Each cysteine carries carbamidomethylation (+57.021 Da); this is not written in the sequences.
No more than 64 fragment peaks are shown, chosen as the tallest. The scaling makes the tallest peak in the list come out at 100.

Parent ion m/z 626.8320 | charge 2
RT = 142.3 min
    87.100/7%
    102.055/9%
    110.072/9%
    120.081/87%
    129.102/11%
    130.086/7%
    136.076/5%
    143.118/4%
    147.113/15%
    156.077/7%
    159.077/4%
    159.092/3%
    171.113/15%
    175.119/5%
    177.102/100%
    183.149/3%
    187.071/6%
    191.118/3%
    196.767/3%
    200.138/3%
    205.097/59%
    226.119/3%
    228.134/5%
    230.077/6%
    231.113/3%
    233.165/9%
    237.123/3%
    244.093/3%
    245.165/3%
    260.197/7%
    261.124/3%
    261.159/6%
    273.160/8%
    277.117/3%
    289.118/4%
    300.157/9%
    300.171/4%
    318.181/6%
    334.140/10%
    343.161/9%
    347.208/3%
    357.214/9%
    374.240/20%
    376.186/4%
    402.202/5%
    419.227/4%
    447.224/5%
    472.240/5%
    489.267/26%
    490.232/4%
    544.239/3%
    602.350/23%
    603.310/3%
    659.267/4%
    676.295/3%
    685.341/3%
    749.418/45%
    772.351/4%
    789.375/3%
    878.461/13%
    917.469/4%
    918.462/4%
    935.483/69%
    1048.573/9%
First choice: GFLGEFLDNLK, secure
Elemental formula: C59H89N13O17 | Monoisotopic mass: 1251.6499 Da | Matched intensity: 85% | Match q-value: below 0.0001 | Observed mass: 1251.649 Da
Fragment annotation: 177.102 (a2) | 120.081 (imm F) | 935.483 (y8) | 205.097 (b2) | 749.418 (y6) | 489.267 (y4) | 602.350 (y5) | 374.240 (y3) | 171.113 (internal LG) | 147.113 (y1) | 878.461 (y7) | 129.102 (y1-H2O) | 334.140 (internal GEF) | 1048.573 (y9) | 300.157 (internal LGE) | 343.161 (internal LDN) | 233.165 (internal FL-CO) | 102.055 (imm E) | 357.214 (y3-NH3) | 260.197 (y2) | 130.086 (y1-NH3) | 318.181 (b3) | 261.159 (internal FL) | 230.077 (internal DN) | 187.071 (internal GE) | 472.240 (y4-NH3) | 228.134 (internal NL) | 447.224 (internal FLGE) | 376.186 (internal FLD) | 918.462 (y8-NH3) | 917.469 (y8-H2O) | 490.232 (internal FLDN) | 143.118 (internal LG-CO) | 159.077 (internal GE-CO) | 300.171 (b3-H2O) | 277.117 (internal EF) | 200.138 (internal NL-CO)

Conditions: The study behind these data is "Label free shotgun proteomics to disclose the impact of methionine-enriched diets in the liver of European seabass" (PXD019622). Taxonomy: Dicentrarchus labrax. Enzymatic digestion was performed using trypsin. The peptides were measured on Q Exactive.